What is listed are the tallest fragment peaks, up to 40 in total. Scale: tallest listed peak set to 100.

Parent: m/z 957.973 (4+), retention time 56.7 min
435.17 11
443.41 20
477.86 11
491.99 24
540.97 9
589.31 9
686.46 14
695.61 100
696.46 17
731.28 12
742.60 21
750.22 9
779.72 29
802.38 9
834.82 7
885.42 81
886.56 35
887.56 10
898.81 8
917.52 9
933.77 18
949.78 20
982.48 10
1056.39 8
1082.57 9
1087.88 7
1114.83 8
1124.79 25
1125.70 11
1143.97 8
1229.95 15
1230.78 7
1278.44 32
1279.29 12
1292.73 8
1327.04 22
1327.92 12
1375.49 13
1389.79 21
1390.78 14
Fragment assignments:
1082.57 → y10
1292.73 → y12 +PL
1389.79 → y13 +P
695.61 → y13²⁺
779.72 → y15²⁺ +PA
1124.79 → y21²⁺
750.22 → y21³⁺
1229.95 → y23²⁺ +PL
1278.44 → y24²⁺ +P
1327.04 → y25²⁺ +P
1375.49 → y26²⁺ +P
917.52 → y26³⁺
949.78 → y27³⁺ +P
435.17 → b3 +RYD
731.28 → b6 +PAQ
802.38 → b7 +A
885.42 → b8-H3PO4
443.41 → b8-H3PO4²⁺
982.48 → b9-H3PO4
742.60 → b14-H3PO4²⁺
834.82 → b16-H3PO4²⁺
898.81 → b17-H3PO4²⁺
1087.88 → b20-H3PO4²⁺
491.99 → b9-H3PO4²⁺ or b8²⁺
933.77 → prec-H3PO4⁴⁺
886.56 → b8-H3PO4+i
1390.78 → y13+i
ID: RYDPAQAT[+79.9663]PPPPPLPSQYSQPAPPLSSSSLHIHSK
P(correct): 85%
Also possible: nothing close
Theoretical neutral mass: 3827.8672 Da
Cleavages seen: 13 of 34
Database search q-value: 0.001
Organism: Mus musculus
Precursor neutral mass: 3827.863 Da
Residues whose order the peaks leave open: R1-D3, P4-Q6, P13-L14, P15-Q20, P21-A22, P24-L25, S26-K35

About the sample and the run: This sample is of Mus musculus origin. Recorded for this sample: strain: TX1072 female embryonic stem cell line or derived clone; material: embryonic stem cell nuclear extract; extract: anti-FLAG immunoprecipitation, on-bead digest. Digestion was done with trypsin. Instrument = Orbitrap Fusion; fragmentation = HCD. Fragment m/z values are accurate only to about 0.5.